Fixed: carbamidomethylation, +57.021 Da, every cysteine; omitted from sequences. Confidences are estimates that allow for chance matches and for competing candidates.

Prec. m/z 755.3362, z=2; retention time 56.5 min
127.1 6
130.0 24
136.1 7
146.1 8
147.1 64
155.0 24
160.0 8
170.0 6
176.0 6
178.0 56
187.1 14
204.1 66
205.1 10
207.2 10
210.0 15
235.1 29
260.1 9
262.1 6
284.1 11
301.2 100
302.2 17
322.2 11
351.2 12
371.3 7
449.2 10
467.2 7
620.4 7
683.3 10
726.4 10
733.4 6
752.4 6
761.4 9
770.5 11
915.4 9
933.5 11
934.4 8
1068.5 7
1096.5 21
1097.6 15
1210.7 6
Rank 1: FGEDPHSYYLPGQ 0.99
Elemental formula: C70H92N16O22
Calculated monoisotopic mass: 1508.6572 Da
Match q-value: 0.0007
Measured neutral mass: 1508.658 Da
Order taken from the database: F1-G2, E3-D4, P5-H6
Ions assigned:
ion	m/z
y3+	301.2
y2+	204.1
y1+	147.1
y1-NH3+	130.0
b9+	1096.5
b9+ isotope	1097.6
b2-H2O+ or y2-NH3+	187.1
b8+	933.5
b7+	770.5
y3-NH3+	284.1
b2+	205.1
b4+	449.2
b6+	683.3
b8-H2O+	915.4
b8+ isotope	934.4
a9+	1068.5
b8++	467.2
imm Y	136.1
b7-H2O+	752.4

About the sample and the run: Enzyme used for proteolysis: trypsin. Fragmentation was done with HCD. Fragment tolerance: 0.5 m/z.